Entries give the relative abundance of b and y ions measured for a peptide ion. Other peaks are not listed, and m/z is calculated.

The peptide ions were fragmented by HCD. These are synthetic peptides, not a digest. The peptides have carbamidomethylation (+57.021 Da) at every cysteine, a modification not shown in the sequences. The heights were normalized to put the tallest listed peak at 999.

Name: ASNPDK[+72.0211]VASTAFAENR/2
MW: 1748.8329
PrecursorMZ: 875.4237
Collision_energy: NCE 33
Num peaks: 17
175.119 211 y1
289.162 116 y2
418.204 37 y3
485.199 39 b5
489.242 92 y4
636.310 121 y5
685.315 37 b6
707.347 129 y6
739.368 80 y13^2
784.384 26 b7
808.395 167 y7
895.427 419 y8
966.464 999 y9
1065.532 516 y10
1265.648 148 y11
1380.675 95 y12
1477.728 156 y13

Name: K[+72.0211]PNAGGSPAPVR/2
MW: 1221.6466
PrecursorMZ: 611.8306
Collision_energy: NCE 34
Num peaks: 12
175.119 999 y1
298.176 129 b2
371.240 52 y3
412.219 80 b3
483.256 115 b4
511.773 48 y11^2
539.330 160 y5
683.383 50 y7
740.405 227 y8
811.442 164 y9
925.485 152 y10
1022.538 210 y11

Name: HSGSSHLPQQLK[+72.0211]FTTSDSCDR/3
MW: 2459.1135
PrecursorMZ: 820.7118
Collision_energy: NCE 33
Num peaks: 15
175.119 825 y1
225.098 220 b2
297.125 224 b6^2
456.184 164 b5
466.223 183 b9^2
530.252 527 b10^2
586.794 246 b11^2
593.243 405 b6
686.852 218 b12^2
706.327 999 b7
760.386 100 b13^2
803.379 136 b8
931.438 141 b9
1059.497 85 b10
1172.581 245 b11

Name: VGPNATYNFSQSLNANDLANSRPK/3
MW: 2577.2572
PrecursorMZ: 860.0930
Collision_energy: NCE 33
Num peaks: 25
147.113 311 y1
157.097 57 b2
244.166 999 y2
254.150 95 b3
368.193 108 b4
400.267 101 y3
507.770 119 y9^2
600.310 97 y11^2
601.342 393 y5
672.379 440 y6
703.341 134 b7
764.397 96 y14^2
785.463 505 y7
807.913 271 y15^2
881.448 137 y16^2
900.490 299 y8
938.469 214 y17^2
1014.533 515 y9
1020.001 230 y18^2
1070.525 349 y19^2
1085.570 461 y10
1106.043 248 y20^2
1199.613 714 y11
1312.697 149 y12
1399.729 276 y13

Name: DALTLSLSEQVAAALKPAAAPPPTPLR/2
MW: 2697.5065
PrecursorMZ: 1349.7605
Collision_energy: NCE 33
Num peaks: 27
175.119 104 y1
187.071 46 b2
300.155 105 b3
385.256 36 y3
401.203 135 b4
514.287 45 b5
583.356 38 y5
601.319 82 b6
680.409 71 y6
714.403 56 b7
777.462 672 y7
801.435 44 b8
848.499 95 y8
919.536 61 y9
930.478 30 b9
1058.536 64 b10
1087.626 999 y11
1157.605 63 b11
1215.721 326 y12
1328.805 251 y13
1399.842 279 y14
1470.879 259 y15
1541.916 431 y16
1640.985 126 y17
1769.043 82 y18
1898.086 55 y19
1985.118 131 y20

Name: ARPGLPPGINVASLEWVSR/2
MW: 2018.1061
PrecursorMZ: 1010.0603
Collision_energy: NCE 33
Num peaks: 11
175.119 622 y1
228.146 405 b2
495.304 291 b5
547.299 355 y4
736.915 125 b15^2
762.912 999 y14^2
947.495 163 y8
1427.764 131 y13
1472.822 556 b15
1524.817 607 y14
1791.975 411 y17

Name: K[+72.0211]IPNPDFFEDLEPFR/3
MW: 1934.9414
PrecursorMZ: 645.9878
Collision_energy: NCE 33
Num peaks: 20
175.119 239 y1
210.124 75 y3^2
314.207 373 b2
322.187 56 y2
369.195 51 b6^2
419.240 999 y3
442.729 24 b7^2
525.303 306 b4
548.283 410 y4
661.367 535 y5
737.383 188 b6
776.394 783 y6
868.420 62 y14^2
884.451 255 b7
905.436 733 y7
1052.505 404 y8
1199.573 176 y9
1275.589 26 b10
1314.600 29 y10
1411.653 83 y11

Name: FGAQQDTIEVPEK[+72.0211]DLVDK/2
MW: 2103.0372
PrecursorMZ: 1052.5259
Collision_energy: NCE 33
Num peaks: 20
147.113 112 y1
205.097 362 b2
262.140 200 y2
276.134 224 b3
361.208 111 y3
404.193 210 b4
474.292 172 y4
532.251 103 b5
589.319 181 y5
647.278 65 b6
748.326 56 b7
789.435 148 y6
861.410 36 b8
872.425 29 b15^2
918.478 37 y7
1015.531 999 y8
1114.599 241 y9
1243.642 165 y10
1356.726 67 y11
1457.773 46 y12

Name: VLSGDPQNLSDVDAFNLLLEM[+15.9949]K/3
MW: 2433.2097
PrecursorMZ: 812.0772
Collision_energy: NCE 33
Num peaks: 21
147.113 359 y1
212.099 999 y3^2
213.160 335 b2
294.148 372 y2
300.192 130 b3
325.183 150 y5^2
423.191 335 y3
472.240 290 b5
536.275 510 y4
649.359 367 y5
697.352 199 b7
762.443 251 y6
811.394 519 b8
869.440 341 y15^2
876.486 326 y7
924.479 344 b9
1023.554 296 y8
1094.591 178 y9
1126.537 250 b11
1209.618 260 y10
1411.670 112 b14

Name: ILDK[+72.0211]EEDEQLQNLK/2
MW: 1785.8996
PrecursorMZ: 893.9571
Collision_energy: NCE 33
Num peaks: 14
147.113 619 y1
227.175 564 b2
260.197 54 y2
342.202 202 b3
502.298 39 y4
542.318 99 b4
780.873 146 y12^2
837.415 56 y13^2
1044.473 58 b8
1245.596 611 y10
1413.674 54 b11
1445.712 282 y11
1560.739 999 y12
1673.823 162 y13

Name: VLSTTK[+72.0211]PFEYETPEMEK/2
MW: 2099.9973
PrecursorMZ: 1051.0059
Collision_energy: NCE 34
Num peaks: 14
147.113 108 y1
213.160 180 b2
276.155 43 y2
300.192 102 b3
401.239 70 b4
407.196 132 y3
633.291 745 y5
734.339 235 y6
863.382 105 y7
1026.445 219 y8
1155.487 82 y9
1302.556 102 y10
1399.609 999 y11
1599.725 97 y12

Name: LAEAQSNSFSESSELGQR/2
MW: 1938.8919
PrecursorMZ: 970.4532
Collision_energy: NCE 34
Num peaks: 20
175.119 317 y1
185.128 580 b2
303.178 58 y2
314.171 456 b3
360.199 469 y3
385.208 213 b4
473.283 282 y4
513.267 58 b5
602.326 131 y5
689.358 192 y6
776.390 617 y7
905.432 294 y8
992.464 797 y9
1139.533 535 y10
1226.565 492 y11
1340.608 485 y12
1427.640 999 y13
1555.698 206 y14
1626.735 89 y15
1755.778 45 y16

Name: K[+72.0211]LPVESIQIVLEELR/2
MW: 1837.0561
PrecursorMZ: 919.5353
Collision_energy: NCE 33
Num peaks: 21
175.119 79 y1
288.203 116 y2
314.207 155 b2
411.260 48 b3
417.246 78 y3
510.329 19 b4
546.288 70 y4
639.371 16 b5
659.372 160 y5
726.403 9 b6
758.441 230 y6
762.935 76 y13^2
871.525 233 y7
967.546 6 b8
999.583 440 y8
1112.667 140 y9
1199.699 366 y10
1328.742 470 y11
1427.810 105 y12
1524.863 999 y13
1637.947 17 y14